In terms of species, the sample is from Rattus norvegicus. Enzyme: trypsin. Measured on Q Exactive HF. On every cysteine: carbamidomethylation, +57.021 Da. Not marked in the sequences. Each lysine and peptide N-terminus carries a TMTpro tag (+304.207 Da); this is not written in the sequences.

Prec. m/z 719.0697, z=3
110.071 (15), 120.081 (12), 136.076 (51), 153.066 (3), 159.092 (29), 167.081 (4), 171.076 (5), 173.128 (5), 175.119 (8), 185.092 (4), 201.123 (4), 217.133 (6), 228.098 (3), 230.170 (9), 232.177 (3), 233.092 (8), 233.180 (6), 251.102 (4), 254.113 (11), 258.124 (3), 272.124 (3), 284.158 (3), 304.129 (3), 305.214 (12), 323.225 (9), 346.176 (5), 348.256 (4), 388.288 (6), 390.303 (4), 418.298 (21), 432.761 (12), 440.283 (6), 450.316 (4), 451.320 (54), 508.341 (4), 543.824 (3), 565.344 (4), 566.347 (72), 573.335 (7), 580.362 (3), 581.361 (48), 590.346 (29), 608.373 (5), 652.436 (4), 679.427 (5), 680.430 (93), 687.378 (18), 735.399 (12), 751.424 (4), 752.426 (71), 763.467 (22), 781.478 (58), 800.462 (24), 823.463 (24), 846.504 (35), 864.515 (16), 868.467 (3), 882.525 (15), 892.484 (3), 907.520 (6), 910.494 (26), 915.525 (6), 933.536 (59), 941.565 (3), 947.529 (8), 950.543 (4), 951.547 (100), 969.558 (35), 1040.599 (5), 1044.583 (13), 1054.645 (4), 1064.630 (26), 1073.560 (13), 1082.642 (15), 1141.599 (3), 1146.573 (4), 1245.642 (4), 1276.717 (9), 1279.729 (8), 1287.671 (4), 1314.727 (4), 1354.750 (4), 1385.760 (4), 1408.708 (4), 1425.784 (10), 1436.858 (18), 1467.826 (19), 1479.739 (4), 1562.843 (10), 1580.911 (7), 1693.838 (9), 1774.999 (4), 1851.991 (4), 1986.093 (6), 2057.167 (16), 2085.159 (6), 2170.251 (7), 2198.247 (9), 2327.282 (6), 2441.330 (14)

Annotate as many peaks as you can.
{"451.320": "y_1", "566.347": "y_2", "752.426": "y_3", "823.463": "y_4", "910.494": "y_5", "1073.560": "y_6", "418.298": "b_1", "581.361": "b_2", "680.430": "b_3", "781.478": "b_4", "882.525": "b_5", "969.558": "b_6", "1082.642": "b_7", "735.399": "y_3-NH3", "892.484": "y_5-H2O", "763.467": "b_4-H2O", "864.515": "b_5-H2O", "951.547": "b_6-H2O", "1064.630": "b_7-H2O", "1314.727": "b_9-H2O", "1385.760": "b_10-H2O", "390.303": "a_1", "652.436": "a_3", "941.565": "a_6", "1054.645": "a_7", "173.128": "int(VT-CO)", "201.123": "int(VT)", "233.092": "int(YS-H2O)", "251.102": "int(YS)", "258.124": "int(AW)", "136.076": "imm. Y", "159.092": "imm. W", "305.214": "tag ion"}

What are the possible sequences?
{"LYVTTSLYSAWDK": "99%"}

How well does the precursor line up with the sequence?
Theoretical m/z = 719.0692, thus error = +0.7 ppm.

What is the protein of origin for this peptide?
Methanethiol oxidase (Selenbp1, Q8VIF7), residues 399 to 411.

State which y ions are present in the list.
y1, y2, y3, y4, y5 and y6.